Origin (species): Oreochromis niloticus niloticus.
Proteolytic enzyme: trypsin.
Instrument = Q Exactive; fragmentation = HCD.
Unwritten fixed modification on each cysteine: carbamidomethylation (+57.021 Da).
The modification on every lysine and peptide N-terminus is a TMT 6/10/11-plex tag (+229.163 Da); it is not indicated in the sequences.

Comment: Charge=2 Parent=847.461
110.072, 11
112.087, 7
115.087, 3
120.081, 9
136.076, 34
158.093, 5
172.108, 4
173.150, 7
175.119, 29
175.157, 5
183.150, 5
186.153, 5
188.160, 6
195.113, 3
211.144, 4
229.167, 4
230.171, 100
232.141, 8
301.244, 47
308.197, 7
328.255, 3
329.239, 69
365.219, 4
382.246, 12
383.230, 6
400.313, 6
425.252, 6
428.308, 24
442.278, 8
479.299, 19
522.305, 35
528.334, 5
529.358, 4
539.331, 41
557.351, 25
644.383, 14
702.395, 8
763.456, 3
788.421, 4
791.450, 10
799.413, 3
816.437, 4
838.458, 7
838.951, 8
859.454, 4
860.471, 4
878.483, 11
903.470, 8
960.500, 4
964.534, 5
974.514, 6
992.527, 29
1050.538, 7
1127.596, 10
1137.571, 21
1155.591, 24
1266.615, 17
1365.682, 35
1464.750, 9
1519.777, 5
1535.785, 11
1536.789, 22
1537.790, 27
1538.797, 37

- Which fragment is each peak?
  175.119 -> y1 +R; 232.141 -> y2 +G; 442.278 -> y4 +PL; 539.331 -> y5 +P; 702.395 -> y6 +Y; 816.437 -> y7 +N; 903.470 -> y8 +S; 1050.538 -> y9 +F; 1137.571 -> y10 +S; 1266.615 -> y11 +E; 1365.682 -> y12 +V; 329.239 -> b1 +V; 428.308 -> b2 +V; 557.351 -> b3 +E; 644.383 -> b4 +S; 791.450 -> b5 +F; 878.483 -> b6 +S; 992.527 -> b7 +N; 1155.591 -> b8 +Y; 158.093 -> y1-NH3; 425.252 -> y4-NH3; 522.305 -> y5-NH3; 799.413 -> y7-NH3; 860.471 -> b6-H2O; 974.514 -> b7-H2O; 301.244 -> a1; 400.313 -> a2; 529.358 -> a3; 763.456 -> a5; 964.534 -> a7; 1127.596 -> a8; 838.458 -> precursor-H2O²⁺; 838.951 -> precursor-NH3²⁺; 183.150 -> internal-PL-CO; 195.113 -> internal-PP; 211.144 -> internal-PL; 308.197 -> internal-PPL; 365.219 -> internal-PPLG; 112.087 -> immonium R-NH3; 120.081 -> immonium F; 136.076 -> immonium Y; 230.171 -> tag ion

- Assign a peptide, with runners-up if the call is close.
  1. VVESFSNYPPLGR: almost certain

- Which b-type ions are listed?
  b1, b2, b3, b4, b5, b6, b7 and b8.

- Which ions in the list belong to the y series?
  y1, y2, y4, y5, y6, y7, y8, y9, y10, y11 and y12.

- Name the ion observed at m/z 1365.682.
  What appears at m/z 1365.682 is y12, namely the last 12 residues (VESFSNYPPLGR), charge 1+.

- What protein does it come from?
  Elongation factor 1-alpha (EF-1a, Q8UW60), residues 411 to 423 (not unique: other genes encoding it, 1).